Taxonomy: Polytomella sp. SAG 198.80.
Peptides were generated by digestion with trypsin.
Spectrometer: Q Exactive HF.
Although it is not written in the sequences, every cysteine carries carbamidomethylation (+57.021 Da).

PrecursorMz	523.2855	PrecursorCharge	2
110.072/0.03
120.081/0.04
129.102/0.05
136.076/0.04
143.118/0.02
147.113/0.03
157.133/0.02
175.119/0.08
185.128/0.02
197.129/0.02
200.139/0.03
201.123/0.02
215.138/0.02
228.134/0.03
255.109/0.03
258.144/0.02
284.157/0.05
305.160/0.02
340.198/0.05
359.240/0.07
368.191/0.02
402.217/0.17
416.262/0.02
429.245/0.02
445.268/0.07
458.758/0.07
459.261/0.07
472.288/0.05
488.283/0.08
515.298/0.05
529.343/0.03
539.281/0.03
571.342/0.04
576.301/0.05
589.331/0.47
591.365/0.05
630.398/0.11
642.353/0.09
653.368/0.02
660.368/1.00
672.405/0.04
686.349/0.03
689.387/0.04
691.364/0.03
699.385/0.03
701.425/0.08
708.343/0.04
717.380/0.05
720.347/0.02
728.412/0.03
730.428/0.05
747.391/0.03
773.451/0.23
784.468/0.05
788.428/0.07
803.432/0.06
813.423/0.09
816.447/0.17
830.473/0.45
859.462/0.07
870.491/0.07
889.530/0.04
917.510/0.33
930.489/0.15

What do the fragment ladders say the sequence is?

The neutral mass is 1044.556 Da for the 2+ precursor at m/z 523.2855.

y ladder as read from the C-terminus, with water plus a proton (19.018) as the base:
y1 175.119: +156.101 = R
y3 359.240: +184.121 = a gap consistent with A + L/I
y4 488.283: +129.043 = E
y5 589.331: +101.048 = T
y6 660.368: +71.037 = A
y7 773.451: +113.083 = L/I
y8 830.473: +57.022 = G
y9 917.510: +87.037 = S
Difference between MH+ and the last y ion: 128.05 = a gap consistent with Q, or A + G

That gives {128.05}SGLATE{184.121}R; these steps do not settle the rest. Leu and Ile weigh the same, so both are written L.

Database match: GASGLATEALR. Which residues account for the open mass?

128.05 Da is GA, whose residues add up to 128.059.
184.121 Da is AL, whose residues add up to 184.121.
Its calculated mass is 1044.556 Da, and the precursor gives 1044.556.

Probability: 0.99
Fragment ions: 157.13 is internal LA-CO, 175.12 is y1, 185.13 is internal LA, 255.11 is b4-H2O, 258.14 is internal SGL, 359.24 is y3, 368.19 is b5-H2O, 459.26 is y9^2, 488.28 is y4, 589.33 is y5, 642.35 is y6-H2O, 660.37 is y6, 773.45 is y7, 830.47 is y8, 917.51 is y9